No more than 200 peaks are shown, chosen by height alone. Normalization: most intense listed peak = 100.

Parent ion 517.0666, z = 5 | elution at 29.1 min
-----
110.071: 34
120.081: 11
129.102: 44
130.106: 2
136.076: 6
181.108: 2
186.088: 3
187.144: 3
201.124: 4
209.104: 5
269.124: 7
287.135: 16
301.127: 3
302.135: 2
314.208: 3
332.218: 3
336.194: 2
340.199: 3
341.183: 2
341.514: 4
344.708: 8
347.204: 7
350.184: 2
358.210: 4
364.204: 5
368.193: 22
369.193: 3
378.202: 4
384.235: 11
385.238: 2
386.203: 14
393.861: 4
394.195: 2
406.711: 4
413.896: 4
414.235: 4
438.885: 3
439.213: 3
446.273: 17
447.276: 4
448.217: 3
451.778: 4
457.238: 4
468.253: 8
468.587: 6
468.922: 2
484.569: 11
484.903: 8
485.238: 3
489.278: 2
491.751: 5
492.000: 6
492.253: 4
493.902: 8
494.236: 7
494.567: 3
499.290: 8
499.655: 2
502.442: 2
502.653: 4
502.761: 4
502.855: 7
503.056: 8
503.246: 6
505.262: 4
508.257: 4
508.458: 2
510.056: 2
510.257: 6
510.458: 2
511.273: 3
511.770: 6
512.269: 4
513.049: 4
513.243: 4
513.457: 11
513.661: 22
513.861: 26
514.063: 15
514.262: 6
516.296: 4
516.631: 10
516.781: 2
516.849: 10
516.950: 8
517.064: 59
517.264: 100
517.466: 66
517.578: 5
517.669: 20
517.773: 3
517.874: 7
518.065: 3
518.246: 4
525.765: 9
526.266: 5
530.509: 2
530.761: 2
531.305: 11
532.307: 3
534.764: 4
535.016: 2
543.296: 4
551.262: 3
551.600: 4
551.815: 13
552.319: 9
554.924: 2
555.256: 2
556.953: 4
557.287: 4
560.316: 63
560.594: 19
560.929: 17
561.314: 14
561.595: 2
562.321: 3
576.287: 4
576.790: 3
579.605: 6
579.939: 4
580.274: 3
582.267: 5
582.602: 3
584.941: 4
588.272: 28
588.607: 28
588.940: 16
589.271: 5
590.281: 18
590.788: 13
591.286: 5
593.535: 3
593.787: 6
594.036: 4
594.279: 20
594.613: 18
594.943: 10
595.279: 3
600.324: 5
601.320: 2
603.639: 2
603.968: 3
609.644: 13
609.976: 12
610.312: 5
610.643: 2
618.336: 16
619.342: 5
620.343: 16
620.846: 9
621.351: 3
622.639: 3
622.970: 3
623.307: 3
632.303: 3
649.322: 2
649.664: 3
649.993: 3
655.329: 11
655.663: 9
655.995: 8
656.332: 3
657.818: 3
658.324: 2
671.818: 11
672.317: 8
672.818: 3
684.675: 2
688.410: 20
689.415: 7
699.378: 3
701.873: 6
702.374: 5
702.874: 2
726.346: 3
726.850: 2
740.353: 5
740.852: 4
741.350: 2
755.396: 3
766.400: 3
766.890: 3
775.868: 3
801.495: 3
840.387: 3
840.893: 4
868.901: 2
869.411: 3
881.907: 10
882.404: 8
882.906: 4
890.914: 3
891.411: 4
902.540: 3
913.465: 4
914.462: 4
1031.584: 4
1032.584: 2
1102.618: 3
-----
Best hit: RLNFSHGTHEYHAETIKNVRTA
Confidence: 99%
Elemental formula: C112H173N37O34 | Error: +0.8 ppm | Explained intensity: 65% | Bond coverage: 17 of 21 | Source protein: Pyruvate kinase PKM (PKM, P14618) | Protein positions: 73-94 | Stretches of unproven order: R1-N3, R20-A22
Ions assigned: 110.071 imm. H, 120.081 imm. F, 136.076 imm. Y, 181.108 HA-CO internal, 209.104 HA internal, 301.127 YH internal, 302.135 AET internal, 336.194 y6-NH3++, 344.708 y6++, 347.204 y3, 378.202 b6++, 384.235 b3, 385.238 b3 13C, 393.861 b10+++, 394.195 b10+++ 13C, 406.711 b7++, 413.896 y11+++, 414.235 y11+++ 13C, 446.273 y4, 447.276 y4 13C, 448.217 b11+++, 451.778 y8++, 457.238 b8++, 468.253 y12+++, 468.587 y12+++ 13C, 468.922 y12+++ 13C2, 493.902 b12+++, 494.236 b12+++ 13C, 494.567 b12+++ 13C2, 513.661 parent-NH3^5, 513.861 parent-NH3^5 13C, 514.063 parent-NH3^5 13C2, 514.262 parent-NH3^5 13C3, 517.064 parent^5, 517.264 parent^5 13C, 517.466 parent^5 13C2, 517.669 parent^5 13C3, 525.765 b9++, 526.266 b9++ 13C, 531.305 b4, 532.307 b4 13C, 551.815 y10++, 552.319 y10++ 13C, 556.953 y14+++, 557.287 y14+++ 13C, 560.316 y5, 560.594 b14+++, 560.929 b14+++ 13C, 561.314 y5 13C, 562.321 y5 13C2, 590.281 b10++, 590.788 b10++ 13C, 591.286 b10++ 13C2, 594.279 b15+++, 594.613 b15+++ 13C, 594.943 b15+++ 13C2, 595.279 b15+++ 13C3, 600.324 b5-H2O, 609.644 y16+++, 609.976 y16+++ 13C, 610.312 y16+++ 13C2, 610.643 y16+++ 13C3, 618.336 b5, 619.342 b5 13C, 620.343 y11++, 620.846 y11++ 13C, 621.351 y11++ 13C2, 655.329 y17+++, 655.663 y17+++ 13C, 655.995 y17+++ 13C2, 656.332 y17+++ 13C3, 671.818 b11++, 672.317 b11++ 13C, 672.818 b11++ 13C2, 688.410 y6, 689.415 y6 13C, 701.873 y12++, 702.374 y12++ 13C, 702.874 y12++ 13C2, 740.353 b12++, 740.852 b12++ 13C, 741.350 b12++ 13C2, 755.396 b6, 766.400 y13++, 775.868 b13++, 801.495 y7, 840.387 b14++, 840.893 b14++ 13C, 881.907 b15-H2O++, 882.404 b15-H2O++ 13C, 882.906 b15-H2O++ 13C2, 890.914 b15++, 891.411 b15++ 13C, 902.540 y8, 913.465 b8, 914.462 b8 13C, 1031.584 y9, 1032.584 y9 13C, 1102.618 y10

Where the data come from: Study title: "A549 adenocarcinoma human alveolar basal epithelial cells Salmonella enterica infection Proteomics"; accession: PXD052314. The study's record names Escherichia coli and Homo sapiens. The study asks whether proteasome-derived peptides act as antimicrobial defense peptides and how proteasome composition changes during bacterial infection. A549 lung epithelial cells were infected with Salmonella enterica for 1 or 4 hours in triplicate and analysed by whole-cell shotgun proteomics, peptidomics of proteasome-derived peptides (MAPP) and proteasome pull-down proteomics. Sample conditions: strain: A549; material: cells. Digestion: none; peptides measured without protease treatment. Mass spectrometer: Orbitrap Exploris 480. Fragmentation method: HCD.